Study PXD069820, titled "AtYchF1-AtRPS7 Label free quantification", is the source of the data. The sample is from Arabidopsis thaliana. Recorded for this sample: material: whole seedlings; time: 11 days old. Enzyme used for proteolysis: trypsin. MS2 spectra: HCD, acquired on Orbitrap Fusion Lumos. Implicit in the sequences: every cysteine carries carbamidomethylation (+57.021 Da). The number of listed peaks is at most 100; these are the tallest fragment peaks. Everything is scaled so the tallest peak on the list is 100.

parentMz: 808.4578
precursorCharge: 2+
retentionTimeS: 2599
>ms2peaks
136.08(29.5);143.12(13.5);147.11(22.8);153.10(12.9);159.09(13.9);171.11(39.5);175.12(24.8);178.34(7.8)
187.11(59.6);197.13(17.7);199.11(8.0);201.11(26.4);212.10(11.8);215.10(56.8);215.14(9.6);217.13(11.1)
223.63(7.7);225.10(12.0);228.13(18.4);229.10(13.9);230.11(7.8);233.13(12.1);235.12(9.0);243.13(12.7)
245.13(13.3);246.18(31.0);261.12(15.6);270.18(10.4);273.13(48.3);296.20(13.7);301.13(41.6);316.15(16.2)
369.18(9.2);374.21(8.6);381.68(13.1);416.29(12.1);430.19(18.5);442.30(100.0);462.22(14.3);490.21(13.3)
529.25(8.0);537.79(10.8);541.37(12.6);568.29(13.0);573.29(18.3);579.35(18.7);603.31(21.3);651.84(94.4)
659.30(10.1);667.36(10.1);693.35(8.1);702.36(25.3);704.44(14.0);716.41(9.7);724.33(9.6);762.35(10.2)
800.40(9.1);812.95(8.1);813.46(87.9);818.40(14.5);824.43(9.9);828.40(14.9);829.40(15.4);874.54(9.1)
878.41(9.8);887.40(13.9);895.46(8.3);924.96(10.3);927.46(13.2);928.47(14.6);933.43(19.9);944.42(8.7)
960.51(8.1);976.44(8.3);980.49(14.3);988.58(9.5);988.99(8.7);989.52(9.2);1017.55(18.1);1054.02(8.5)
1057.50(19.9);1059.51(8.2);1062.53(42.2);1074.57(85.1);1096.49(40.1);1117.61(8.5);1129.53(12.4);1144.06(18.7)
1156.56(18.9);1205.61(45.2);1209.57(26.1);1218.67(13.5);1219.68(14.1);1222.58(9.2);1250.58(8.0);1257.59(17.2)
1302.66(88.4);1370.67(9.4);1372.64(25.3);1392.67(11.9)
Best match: VAVQTENGLYVPVVK
Match probability: 99%
Could also be: none
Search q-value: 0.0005; Observed mass: 1614.901 Da; Residues the ladder does not order: V1-A2, T5-E6, G8-L9, P12-V13
Assignments: immonium Y = 136.08; a2 = 143.12; y1 = 147.11; b2-H2O = 153.10; b2 = 171.11; y2 = 246.18; b3 = 270.18; y4 = 442.30; y5 = 541.37; y6 = 704.44; y8 = 874.54; b9-NH3 = 895.46; y9 = 988.58; y11 = 1218.67; y11 13C = 1219.68